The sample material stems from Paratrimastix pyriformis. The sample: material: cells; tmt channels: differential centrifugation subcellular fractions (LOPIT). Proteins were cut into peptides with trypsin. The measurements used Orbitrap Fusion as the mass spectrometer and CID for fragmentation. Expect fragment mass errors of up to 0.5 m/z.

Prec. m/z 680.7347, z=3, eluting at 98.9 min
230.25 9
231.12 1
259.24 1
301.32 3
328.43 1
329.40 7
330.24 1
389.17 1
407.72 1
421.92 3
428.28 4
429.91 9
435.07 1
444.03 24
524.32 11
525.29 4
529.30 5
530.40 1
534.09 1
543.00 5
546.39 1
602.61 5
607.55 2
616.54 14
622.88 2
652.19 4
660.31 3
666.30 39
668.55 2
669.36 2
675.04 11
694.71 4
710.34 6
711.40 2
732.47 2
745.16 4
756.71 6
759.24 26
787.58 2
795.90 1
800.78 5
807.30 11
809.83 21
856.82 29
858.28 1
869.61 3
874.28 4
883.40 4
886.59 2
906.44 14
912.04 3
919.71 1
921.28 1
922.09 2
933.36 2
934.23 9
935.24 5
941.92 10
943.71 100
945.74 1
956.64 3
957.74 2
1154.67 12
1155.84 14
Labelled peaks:
ion	m/z
a1	301.32
b1	329.40
b2	428.28
b4^2	444.03
y4	524.32
y4 13C	525.29
b6^2	543.00
b7^2	616.54
b8^2	666.30
precursor-H2O^3	675.04
b9^2	694.71
y6	710.34
y6 13C	711.40
y11^2	756.71
b10^2	759.24
y12^2	807.30
b11^2	809.83
y13^2	856.82
b4-NH3	869.61
b12^2	883.40
y8	956.64
y8 13C	957.74
y10	1154.67
What it could be:
- [TMT6plex]-VVTK[TMT6plex]PTFVGETFTR 99%
Modified residues: a TMT 6/10/11-plex tag on the N-terminus and a TMT 6/10/11-plex tag on K4
Chemical formula: C89[13C]8H156N20[15N]2O25
Calculated monoisotopic mass: 2039.1821 Da
Explained intensity: 50%
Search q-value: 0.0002
Taxon: Paratrimastix pyriformis
Neutral mass: 2039.182 Da
Order taken from the database: P5-T6, T13-R14